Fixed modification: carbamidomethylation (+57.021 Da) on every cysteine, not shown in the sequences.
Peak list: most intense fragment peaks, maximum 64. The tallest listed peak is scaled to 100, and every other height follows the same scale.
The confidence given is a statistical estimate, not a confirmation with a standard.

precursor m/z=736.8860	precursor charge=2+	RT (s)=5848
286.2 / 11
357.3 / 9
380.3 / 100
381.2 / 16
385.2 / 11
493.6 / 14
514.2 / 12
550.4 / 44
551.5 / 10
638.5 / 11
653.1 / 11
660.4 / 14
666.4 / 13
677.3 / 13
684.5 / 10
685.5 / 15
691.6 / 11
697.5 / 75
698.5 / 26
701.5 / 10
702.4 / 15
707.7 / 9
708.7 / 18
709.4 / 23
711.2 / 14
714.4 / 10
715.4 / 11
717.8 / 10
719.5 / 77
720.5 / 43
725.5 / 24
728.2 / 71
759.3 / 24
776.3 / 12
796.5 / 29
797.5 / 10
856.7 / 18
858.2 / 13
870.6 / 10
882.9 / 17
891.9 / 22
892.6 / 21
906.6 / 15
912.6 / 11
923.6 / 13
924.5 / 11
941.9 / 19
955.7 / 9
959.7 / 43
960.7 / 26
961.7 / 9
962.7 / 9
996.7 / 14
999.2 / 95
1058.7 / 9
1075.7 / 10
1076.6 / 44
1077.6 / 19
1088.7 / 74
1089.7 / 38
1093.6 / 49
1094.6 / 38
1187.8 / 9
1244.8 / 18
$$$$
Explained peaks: 380.3 -> y4; 550.4 -> y6; 697.5 -> y7; 796.5 -> y8; 959.7 -> y9; 1088.7 -> y10; 1187.8 -> y11; 1244.8 -> y12; 286.2 -> b3; 385.2 -> b4; 514.2 -> b5; 677.3 -> b6; 776.3 -> b7; 923.6 -> b8; 1093.6 -> b10; 660.4 -> b6-NH3; 759.3 -> b7-NH3; 1075.7 -> b10-H2O; 1076.6 -> b10-NH3; 357.3 -> a4; 728.2 -> prec-H2O++; 381.2 -> y4 M+1; 551.5 -> y6 M+1; 698.5 -> y7 M+1; 797.5 -> y8 M+1; 960.7 -> y9 M+1; 1077.6 -> b10-NH3 M+1; 1089.7 -> y10 M+1; 1094.6 -> b10 M+1
Match: NNGVEYVFGIPGAK[Label:13C(6)15N(2)] - 99%
Monoisotopic mass: 1471.7551 Da
Mass error: +1.6 ppm
Explained intensity: 57%
Bonds covered: 8 of 13
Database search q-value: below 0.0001
Source protein: Alpha-acetolactate synthase (alsS, A0A0H3KI69)
Residues: 18-31
Neutral mass: 1471.757 Da
Residues the ladder does not order: G9-I10, P11-K14

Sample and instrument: In terms of species, the sample is from Staphylococcus aureus subsp. aureus str. Newman. Protease: trypsin. Fragmentation technique: CID. MS2 resolution: low (0.5 m/z tolerance).